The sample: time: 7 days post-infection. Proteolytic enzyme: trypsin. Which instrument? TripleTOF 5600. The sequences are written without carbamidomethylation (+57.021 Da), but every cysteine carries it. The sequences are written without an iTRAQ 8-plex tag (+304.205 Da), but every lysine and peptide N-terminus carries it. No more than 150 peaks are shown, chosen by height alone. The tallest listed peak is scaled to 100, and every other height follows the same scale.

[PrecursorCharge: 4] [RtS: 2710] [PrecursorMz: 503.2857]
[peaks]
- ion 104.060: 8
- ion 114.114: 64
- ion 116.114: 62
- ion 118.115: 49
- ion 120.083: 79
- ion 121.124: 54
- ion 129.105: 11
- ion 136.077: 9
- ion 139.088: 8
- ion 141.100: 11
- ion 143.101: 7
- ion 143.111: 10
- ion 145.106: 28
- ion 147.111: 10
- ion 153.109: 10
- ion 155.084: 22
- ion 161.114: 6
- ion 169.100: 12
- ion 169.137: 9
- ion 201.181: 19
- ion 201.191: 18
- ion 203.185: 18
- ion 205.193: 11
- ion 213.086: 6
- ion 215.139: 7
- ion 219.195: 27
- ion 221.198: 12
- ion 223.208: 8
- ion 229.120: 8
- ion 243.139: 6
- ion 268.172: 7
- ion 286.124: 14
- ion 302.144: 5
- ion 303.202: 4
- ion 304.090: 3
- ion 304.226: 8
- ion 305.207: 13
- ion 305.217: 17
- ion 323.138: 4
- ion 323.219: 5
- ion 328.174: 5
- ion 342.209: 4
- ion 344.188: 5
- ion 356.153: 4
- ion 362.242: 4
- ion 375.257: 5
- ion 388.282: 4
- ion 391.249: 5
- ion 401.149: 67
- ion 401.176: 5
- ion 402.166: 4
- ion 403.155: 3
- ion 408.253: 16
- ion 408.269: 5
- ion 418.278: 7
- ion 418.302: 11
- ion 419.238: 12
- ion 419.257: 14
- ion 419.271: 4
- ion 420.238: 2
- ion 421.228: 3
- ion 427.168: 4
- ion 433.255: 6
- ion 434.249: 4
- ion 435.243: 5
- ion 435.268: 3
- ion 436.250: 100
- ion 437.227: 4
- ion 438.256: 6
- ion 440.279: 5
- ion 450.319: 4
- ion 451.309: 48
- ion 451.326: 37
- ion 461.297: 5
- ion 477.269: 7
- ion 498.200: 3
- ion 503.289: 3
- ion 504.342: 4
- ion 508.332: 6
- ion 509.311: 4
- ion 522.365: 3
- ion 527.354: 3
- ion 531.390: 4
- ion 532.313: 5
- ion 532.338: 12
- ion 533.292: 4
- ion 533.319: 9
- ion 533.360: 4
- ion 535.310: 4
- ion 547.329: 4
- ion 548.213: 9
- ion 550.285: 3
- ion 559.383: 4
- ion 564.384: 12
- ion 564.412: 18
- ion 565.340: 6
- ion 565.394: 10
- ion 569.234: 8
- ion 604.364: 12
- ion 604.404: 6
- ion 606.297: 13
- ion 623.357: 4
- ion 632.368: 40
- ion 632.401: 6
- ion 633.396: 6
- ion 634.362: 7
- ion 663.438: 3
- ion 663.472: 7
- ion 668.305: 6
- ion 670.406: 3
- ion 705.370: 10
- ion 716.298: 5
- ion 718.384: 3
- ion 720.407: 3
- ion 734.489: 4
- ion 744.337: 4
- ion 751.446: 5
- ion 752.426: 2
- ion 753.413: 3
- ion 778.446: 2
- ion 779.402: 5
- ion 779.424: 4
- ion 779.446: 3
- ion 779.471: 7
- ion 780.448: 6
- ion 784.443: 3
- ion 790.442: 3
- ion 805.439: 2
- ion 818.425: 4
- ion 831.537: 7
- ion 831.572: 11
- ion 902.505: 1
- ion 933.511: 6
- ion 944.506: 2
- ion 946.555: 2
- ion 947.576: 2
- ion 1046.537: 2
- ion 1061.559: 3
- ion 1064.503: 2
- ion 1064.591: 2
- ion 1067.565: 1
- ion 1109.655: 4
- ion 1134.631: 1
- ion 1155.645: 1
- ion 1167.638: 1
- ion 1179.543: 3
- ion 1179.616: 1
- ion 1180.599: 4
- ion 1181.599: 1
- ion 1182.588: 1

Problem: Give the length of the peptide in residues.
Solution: It contains 13 residues.

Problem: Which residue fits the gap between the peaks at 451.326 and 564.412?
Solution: The peaks are 113.086 apart, matching leucine or isoleucine (L/I) with residue mass 113.084.

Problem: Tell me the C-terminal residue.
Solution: Lysine [K].

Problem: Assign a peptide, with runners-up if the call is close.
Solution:
  MPVFPGMDPAVLK (almost certain, 99%)

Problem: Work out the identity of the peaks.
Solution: b1+ = 436.250 | int(PGMD) = 401.149 | reporter ion = 114.114 | reporter ion = 116.114 | reporter ion = 118.115 | b3+ = 632.368 | y1+ = 451.326 | y2+ = 564.412 | a1+ = 408.253 | int(PGM) = 286.124 | y5+ = 831.572 | y3+ = 663.472 | b6+ = 933.511 | a4+ = 751.446 | y12-NH3++ = 779.424 | int(PGMDP) = 498.200 | prec++++ = 503.289 | b4+ = 779.446 | b7-H2O+ = 1046.537 | y8+ = 1134.631

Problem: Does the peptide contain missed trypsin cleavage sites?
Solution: The peptide contains none.